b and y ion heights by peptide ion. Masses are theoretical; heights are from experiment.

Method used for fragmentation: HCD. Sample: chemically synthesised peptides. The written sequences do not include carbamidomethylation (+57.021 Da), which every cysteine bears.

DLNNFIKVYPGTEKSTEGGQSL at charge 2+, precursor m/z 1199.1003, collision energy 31
(604.273;1.000) b5
(944.520;0.905) b8
(1107.583;0.683) b9
(1290.617;0.667) y13
(717.357;0.350) b6
(457.204;0.292) b4
(1453.681;0.209) y14
(906.453;0.178) y9
(1090.037;0.148) b20++
(1141.587;0.147) y21++
(968.986;0.120) b17++
(343.161;0.115) b3
(1133.553;0.109) b21++
(1193.564;0.098) y12
(1035.495;0.084) y10
(1085.045;0.083) y20++
(840.926;0.076) y16++
(229.118;0.074) b2
(691.326;0.072) y7
(845.452;0.069) b7
(778.358;0.067) y8
(897.468;0.054) y17++
(590.278;0.048) y6
(461.235;0.046) y5
(1028.023;0.046) y19++
(1136.543;0.044) y11
(971.002;0.042) y18++
(997.497;0.041) b18++
(1552.749;0.036) y15
(347.193;0.035) y3
(853.941;0.034) b15++
(1362.705;0.026) b12
(727.344;0.024) y14++
(1204.636;0.024) b10
(132.102;0.023) y1
(219.134;0.022) y2
(904.465;0.019) b16++

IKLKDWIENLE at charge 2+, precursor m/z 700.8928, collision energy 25
(627.366;1.000) b10++
(570.824;0.666) b9++
(261.145;0.406) y2
(1159.599;0.379) y9
(1140.641;0.372) b9
(897.556;0.370) b7
(1026.598;0.342) b8
(242.186;0.288) b2
(598.392;0.167) b5
(644.351;0.164) y10++
(784.472;0.157) b6
(504.230;0.149) y4
(375.187;0.148) y3
(148.060;0.139) y1
(483.365;0.116) b4
(1046.515;0.092) y8
(803.393;0.086) y6
(355.270;0.083) b3
(617.314;0.076) y5
(1253.725;0.059) b10
(513.803;0.045) b8++
(449.281;0.029) b7++
(918.420;0.024) y7
(1287.694;0.013) y10

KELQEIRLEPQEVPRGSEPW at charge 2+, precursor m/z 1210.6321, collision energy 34
(1060.061;1.000) b18++
(1082.063;0.536) y18++
(896.971;0.435) y15++
(1139.642;0.389) b9
(1281.622;0.372) y11
(302.150;0.283) y2
(927.468;0.231) y8
(923.513;0.206) b15++
(828.400;0.197) y7
(995.539;0.078) b17++
(1493.796;0.058) b12
(1146.585;0.057) y19++
(1108.587;0.055) b19++
(628.330;0.052) b5
(747.402;0.048) b12++
(1025.521;0.048) y17++
(952.023;0.048) b16++
(741.414;0.046) b6
(840.429;0.044) y14++
(796.936;0.044) b13++
(961.492;0.040) y16++
(205.097;0.039) y1
(1056.511;0.039) y9
(371.229;0.035) b3
(1010.599;0.031) b8
(1523.749;0.029) y13
(1410.665;0.028) y12
(258.145;0.016) b2
(499.287;0.014) b4

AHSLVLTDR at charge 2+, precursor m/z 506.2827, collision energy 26
(803.462;1.000) y7
(209.103;0.769) b2
(470.764;0.302) y8++
(716.430;0.227) y6
(603.346;0.164) y5
(504.278;0.148) y4
(296.135;0.147) b3
(175.119;0.079) y1
(508.288;0.069) b5
(409.219;0.052) b4
(391.194;0.026) y3
(621.372;0.024) b6
(837.446;0.019) b8
(290.146;0.010) y2
(940.521;0.004) y8
(722.420;0.004) b7

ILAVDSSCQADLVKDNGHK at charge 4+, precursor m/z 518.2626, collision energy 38
(698.358;1.000) y6
(227.175;0.858) b2
(147.113;0.578) y1
(797.426;0.546) y7
(570.263;0.544) y5
(455.236;0.485) y4
(298.213;0.475) b3
(1025.537;0.275) y9
(1096.575;0.269) y10
(548.791;0.253) y10++
(399.217;0.234) y7++
(284.172;0.222) y2
(910.510;0.203) y8
(692.836;0.103) y12++
(397.281;0.101) b4
(341.193;0.095) y3
(513.272;0.092) y9++
(837.381;0.089) y15++
(512.308;0.077) b5
(455.759;0.070) y8++
(779.868;0.062) y14++
(808.403;0.060) b15++
(349.683;0.057) y6++

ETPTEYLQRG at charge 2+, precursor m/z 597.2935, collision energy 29
(482.248;1.000) y8++
(963.489;0.259) y8
(636.346;0.203) y5
(765.389;0.172) y6
(866.437;0.145) y7
(473.283;0.095) y4
(360.199;0.076) y3
(231.098;0.068) b2
(328.150;0.055) b3
(232.140;0.037) y2
(532.772;0.024) y9++
(433.722;0.006) y7++
(383.198;0.005) y6++
(429.198;0.004) b4
(558.241;0.003) b5
(721.304;0.003) b6

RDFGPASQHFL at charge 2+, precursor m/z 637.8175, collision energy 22
(572.270;1.000) b10++
(498.736;0.642) b9++
(859.406;0.188) b8
(416.229;0.113) y3
(996.465;0.089) b9
(279.170;0.068) y2
(644.315;0.043) b6
(631.320;0.034) y5
(731.347;0.030) b7
(272.135;0.030) b2
(1003.500;0.027) y9
(476.225;0.017) b4
(544.288;0.014) y4
(419.204;0.013) b3
(799.410;0.011) y7

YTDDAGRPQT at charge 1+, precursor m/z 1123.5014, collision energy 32
(629.337;1.000) y6
(744.363;0.500) y7
(779.332;0.492) b7
(345.177;0.337) y3
(1004.443;0.099) b9
(495.172;0.058) b4
(859.390;0.047) y8
(558.299;0.039) y5
(265.118;0.036) b2
(566.209;0.036) b5
(501.278;0.029) y4
(876.385;0.027) b8
(960.438;0.025) y9
(248.124;0.021) y2

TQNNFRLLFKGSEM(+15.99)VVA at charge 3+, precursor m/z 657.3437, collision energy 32
(230.114;1.000) b2
(189.123;0.959) y2
(841.920;0.958) b14++
(987.537;0.783) b8
(891.454;0.689) b15++
(1134.605;0.603) b9
(761.369;0.345) b6
(768.402;0.331) b13++
(874.453;0.219) b7
(1262.700;0.147) b10
(344.156;0.137) b3

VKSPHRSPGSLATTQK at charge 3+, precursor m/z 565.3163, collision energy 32
(733.889;1.000) y14++
(690.373;0.646) y13++
(228.171;0.219) b2
(315.203;0.114) b3
(147.113;0.097) y1
(641.847;0.094) y12++
(797.937;0.068) y15++
(573.823;0.052) b11++
(477.267;0.044) y4
(902.494;0.039) y9
(275.171;0.037) y2
(609.341;0.036) b12++
(573.317;0.034) y11++
(548.304;0.033) y5
(376.219;0.031) y3
(710.389;0.022) b14++
(989.526;0.021) y10
(805.441;0.017) y8
(792.448;0.016) b7
(517.281;0.016) b10++

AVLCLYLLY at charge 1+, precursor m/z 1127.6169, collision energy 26
(720.375;1.000) b6
(833.459;0.900) b7
(557.312;0.408) b5
(946.543;0.296) b8
(444.228;0.252) b4
(284.197;0.083) b3
(571.313;0.060) y4
(295.165;0.056) y2
(684.397;0.023) y5
(171.113;0.019) b2
(844.427;0.015) y6
(182.081;0.012) y1
(408.249;0.010) y3

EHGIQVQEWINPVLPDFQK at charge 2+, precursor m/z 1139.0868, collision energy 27
(634.320;1.000) y5
(943.525;0.300) y8
(747.404;0.216) y6
(1057.568;0.203) y9
(1643.854;0.170) b14
(664.341;0.137) b6
(1334.649;0.129) b11
(1220.606;0.119) b10
(267.109;0.117) b2
(422.240;0.097) y3
(565.273;0.095) b5
(921.442;0.093) b8
(437.214;0.091) b4
(1107.522;0.086) b9
(324.130;0.083) b3
(1356.731;0.081) y11
(1170.652;0.073) y10
(792.400;0.068) b7
(1613.832;0.067) y13
(1530.770;0.064) b13
(1485.774;0.055) y12
(1712.901;0.038) y14
(275.171;0.033) y2
(1074.565;0.027) y18++
(1840.959;0.026) y15
(537.267;0.026) y4
(846.472;0.013) y7
(716.354;0.009) b12++
(667.828;0.009) b11++
(1855.934;0.008) b16
(147.113;0.008) y1
(765.889;0.006) b13++
(1431.702;0.006) b12
(1066.034;0.006) b18++